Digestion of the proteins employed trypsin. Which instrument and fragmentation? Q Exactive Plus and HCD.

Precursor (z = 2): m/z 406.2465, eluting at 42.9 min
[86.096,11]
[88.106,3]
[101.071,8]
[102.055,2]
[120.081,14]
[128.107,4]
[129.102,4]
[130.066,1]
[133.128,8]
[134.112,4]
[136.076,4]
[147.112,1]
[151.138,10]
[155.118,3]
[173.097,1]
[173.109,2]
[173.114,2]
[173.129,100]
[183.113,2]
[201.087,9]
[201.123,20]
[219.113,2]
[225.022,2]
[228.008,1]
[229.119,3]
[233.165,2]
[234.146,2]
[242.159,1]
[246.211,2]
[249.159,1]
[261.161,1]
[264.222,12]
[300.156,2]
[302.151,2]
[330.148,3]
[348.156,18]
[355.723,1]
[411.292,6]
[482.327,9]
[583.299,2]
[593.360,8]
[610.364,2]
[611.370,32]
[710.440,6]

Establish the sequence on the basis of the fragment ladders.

Precursor m/z = 406.2465, charge = 2+, neutral mass = 810.478 Da.

y series | from C-terminus | start H2O + H+ (19.018):
y1 151.138: +132.120 = K(+4.03)
y2 264.222: +113.084 = L/I
y3 411.292: +147.070 = F
y4 482.327: +71.035 = A
y5 611.370: +129.043 = E
y6 710.440: +99.070 = V
Between the last y ion and the whole peptide (MH+): 101.05 = T

The matched sequence, TVEAFLK[+4.0251], has a theoretical mass of 810.479 Da. Caveat: nothing in these steps tells L from I.

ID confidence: secure, 99%
Identified fragments:
  151.14 y1
  264.22 y2
  411.29 y3
  482.33 y4
  611.37 y5
  710.44 y6
  355.72 y6++
  201.12 b2
  133.13 y1-H2O
  134.11 y1-NH3
  246.21 y2-H2O
  593.36 y5-H2O
  183.11 b2-H2O
  173.13 a2
  201.09 EA internal
  219.11 AF internal
  229.12 VE internal
  233.17 FL-CO internal
  261.16 FL internal
  300.16 VEA internal
  330.15 EAF-H2O internal
  348.16 EAF internal
  86.10 L/I immonium
  102.06 E immonium
  120.08 F immonium